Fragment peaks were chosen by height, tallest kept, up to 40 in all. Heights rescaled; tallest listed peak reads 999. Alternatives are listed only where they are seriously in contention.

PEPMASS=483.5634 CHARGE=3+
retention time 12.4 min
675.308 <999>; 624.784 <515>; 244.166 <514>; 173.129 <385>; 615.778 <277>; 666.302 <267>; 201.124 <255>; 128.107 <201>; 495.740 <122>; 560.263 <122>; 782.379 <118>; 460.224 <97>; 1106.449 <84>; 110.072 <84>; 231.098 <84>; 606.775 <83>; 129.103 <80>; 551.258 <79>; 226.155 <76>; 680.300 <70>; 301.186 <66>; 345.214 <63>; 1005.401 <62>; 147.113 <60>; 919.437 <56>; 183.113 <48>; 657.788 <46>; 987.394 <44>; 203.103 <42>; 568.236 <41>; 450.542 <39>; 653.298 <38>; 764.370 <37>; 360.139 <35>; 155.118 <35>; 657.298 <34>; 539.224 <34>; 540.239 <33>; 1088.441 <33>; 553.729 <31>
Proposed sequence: VTEEAHGENHTPK, near certain, 99%
Intensity explained: 83%; Protein: Uncharacterized protein (WBGene00281265, A0A2A6BHI7); Protein positions: 1048-1060; Protein's organism: Pristionchus pacificus; Measured neutral mass: 1447.668 Da; Order taken from the database: G7-H10
Annotation: y12²⁺ at 675.308 | y11²⁺ at 624.784 | y2 at 244.166 | a2 at 173.129 | y11-H2O²⁺ at 615.778 | y12-H2O²⁺ at 666.302 | b2 at 201.124 | y9²⁺ at 495.740 | y10²⁺ at 560.263 | y7 at 782.379 | y8²⁺ at 460.224 | H immonium at 110.072 | int(TE) at 231.098 | y1-H2O at 129.103 | y10-H2O²⁺ at 551.258 | y2-H2O at 226.155 | y3 at 345.214 | y1 at 147.113 | y8 at 919.437 | b2-H2O at 183.113 | int(TE-CO) at 203.103 | y12³⁺ at 450.542 | y7-H2O at 764.370 | int(TEE) at 360.139

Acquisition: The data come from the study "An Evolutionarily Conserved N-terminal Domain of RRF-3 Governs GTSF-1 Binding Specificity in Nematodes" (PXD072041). The study covers Caenorhabditis briggsae and Pristionchus pacificus. Experimental condition: material: whole animals (gravid adults); genotype: wild type; treatment: IgG control (rabbit IgG); time: adult; extract: immunoprecipitation. Proteolysis: trypsin. How were the spectra acquired? On Q Exactive Plus, using HCD.